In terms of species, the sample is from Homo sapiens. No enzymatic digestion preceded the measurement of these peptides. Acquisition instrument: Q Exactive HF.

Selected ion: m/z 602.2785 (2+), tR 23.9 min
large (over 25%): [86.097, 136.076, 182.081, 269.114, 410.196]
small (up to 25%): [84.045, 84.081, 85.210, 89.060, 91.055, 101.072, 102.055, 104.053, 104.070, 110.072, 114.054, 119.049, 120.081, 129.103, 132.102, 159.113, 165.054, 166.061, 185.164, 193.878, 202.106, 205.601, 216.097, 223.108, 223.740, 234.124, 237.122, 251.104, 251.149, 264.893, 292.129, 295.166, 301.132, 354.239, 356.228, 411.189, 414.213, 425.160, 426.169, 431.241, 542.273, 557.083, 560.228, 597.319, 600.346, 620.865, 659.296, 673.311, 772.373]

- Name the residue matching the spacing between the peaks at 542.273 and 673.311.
  For a gap of 131.038, the match is methionine (M), with residue mass 131.040.

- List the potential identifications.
  1. IHYQMVYSY | 0.99

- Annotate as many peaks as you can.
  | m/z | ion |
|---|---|
| 84.045 | imm(Q-NH3) |
| 86.097 | imm(L/I) |
| 101.072 | imm(Q) |
| 104.053 | imm(M) |
| 110.072 | imm(H) |
| 136.076 | imm(Y) |
| 182.081 | y1 |
| 251.104 | y2-H2O |
| 251.149 | b2 |
| 269.114 | y2 |
| 292.129 | int YQ |
| 301.132 | int HY |
| 414.213 | b3 |
| 542.273 | b4 |
| 560.228 | int HYQM |
| 673.311 | b5 |
| 772.373 | b6 |

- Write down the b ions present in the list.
  b2, b3, b4, b5 and b6.

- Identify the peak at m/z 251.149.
  Assignment for m/z 251.149: b2, i.e. the first 2 residues (IH), charge 1+.

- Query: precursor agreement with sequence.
  Using the theoretical m/z of 602.2788, one obtains an error of -0.5 ppm.

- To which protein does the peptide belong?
  ER membrane protein complex subunit 1 (EMC1, Q8N766), residues 173 to 181.